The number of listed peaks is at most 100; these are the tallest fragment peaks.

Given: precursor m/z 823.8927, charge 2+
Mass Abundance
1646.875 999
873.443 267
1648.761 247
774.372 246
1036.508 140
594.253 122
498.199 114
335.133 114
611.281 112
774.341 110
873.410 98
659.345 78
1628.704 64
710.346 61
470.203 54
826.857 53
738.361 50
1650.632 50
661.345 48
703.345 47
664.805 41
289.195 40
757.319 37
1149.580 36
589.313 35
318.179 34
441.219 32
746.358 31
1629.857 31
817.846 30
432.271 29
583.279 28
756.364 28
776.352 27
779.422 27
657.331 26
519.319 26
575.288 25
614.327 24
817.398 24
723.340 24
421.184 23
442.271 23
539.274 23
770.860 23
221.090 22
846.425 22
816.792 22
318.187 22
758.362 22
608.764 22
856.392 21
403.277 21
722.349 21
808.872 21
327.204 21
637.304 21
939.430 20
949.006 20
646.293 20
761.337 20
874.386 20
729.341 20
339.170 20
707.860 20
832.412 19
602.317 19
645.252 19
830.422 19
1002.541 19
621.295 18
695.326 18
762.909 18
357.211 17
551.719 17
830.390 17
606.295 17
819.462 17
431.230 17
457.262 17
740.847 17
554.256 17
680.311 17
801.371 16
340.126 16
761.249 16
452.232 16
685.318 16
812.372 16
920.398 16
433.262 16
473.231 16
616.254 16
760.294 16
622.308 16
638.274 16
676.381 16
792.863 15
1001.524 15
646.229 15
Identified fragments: y5 = 602.317, y6 +G = 659.345, y7 +N[Deamidated] = 774.372, y8 +V = 873.443, y9 +Y = 1036.508, y10 +L = 1149.580, y10^2 = 575.288, y12^2 +YY = 738.361, b3 +GNY = 335.133, b4 +Y = 498.199, b5 +L = 611.281, b6 +Y = 774.341, b7 +V = 873.410, y7-H2O = 756.364, b5-NH3 = 594.253, b6-NH3 = 757.319, b7-NH3 = 856.392, a4 = 470.203, internal NYYL = 554.256
Proposed sequence: GNYYLYVN[Deamidated]GEQVAR (confidence 99%)
Mods: deamidation on N8; Formula: C74H107N19O24; Calculated mass: 1645.7736 Da; Precursor mass error: -1.7 ppm; Cleavages seen: 8 of 13; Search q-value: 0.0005; Protein: LamG domain-containing protein (Amuc_1989, B2UNT4); Species: Akkermansia muciniphila; Stretches of unproven order: G1-N2, E10-R14

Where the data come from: Sampled organism(s): Akkermansia muciniphila ATCC BAA-835. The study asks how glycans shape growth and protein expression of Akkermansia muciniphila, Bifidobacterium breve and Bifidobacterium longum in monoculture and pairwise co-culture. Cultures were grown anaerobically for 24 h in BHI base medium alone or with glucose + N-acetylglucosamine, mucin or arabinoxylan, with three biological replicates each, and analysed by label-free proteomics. Sample conditions: strain: ATCC BAA-835; treatment: monoculture; medium: BHI base medium; material: cell pellet; time: 24 h. The proteins were cleaved with trypsin. The measurements were made on timsTOF Pro.